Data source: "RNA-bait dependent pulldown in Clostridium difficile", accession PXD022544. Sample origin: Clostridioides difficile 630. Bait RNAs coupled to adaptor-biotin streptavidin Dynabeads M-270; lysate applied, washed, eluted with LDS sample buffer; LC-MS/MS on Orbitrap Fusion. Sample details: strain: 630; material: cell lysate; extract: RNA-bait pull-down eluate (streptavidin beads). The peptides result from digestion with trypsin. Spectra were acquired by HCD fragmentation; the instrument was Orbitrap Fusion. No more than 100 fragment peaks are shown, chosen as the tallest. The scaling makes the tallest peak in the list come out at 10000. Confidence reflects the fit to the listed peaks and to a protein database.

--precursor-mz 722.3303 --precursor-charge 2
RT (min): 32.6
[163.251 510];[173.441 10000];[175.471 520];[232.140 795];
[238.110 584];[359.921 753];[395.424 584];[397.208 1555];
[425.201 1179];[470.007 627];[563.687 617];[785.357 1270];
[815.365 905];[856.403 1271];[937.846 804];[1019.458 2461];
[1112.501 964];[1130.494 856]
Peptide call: [Gln->pyro-Glu]-QEAIYAYNFEGR [0.90]
Modified residues: cyclisation to pyroglutamate on the N-terminus
Theoretical neutral mass: 1442.6466 Da
Matched intensity: 32%
Protein match: UTP--glucose-1-phosphate uridylyltransferase (gtaB, Q183E9)
Location: 241-252
Precursor neutral mass: 1442.646 Da
Order not shown by the fragments: Q1-I4, Y7-E10, G11-R12
Explained peaks: 232.140 = y2, 397.208 = a4, 425.201 = b4, 785.357 = y6, 856.403 = y7, 1019.458 = y8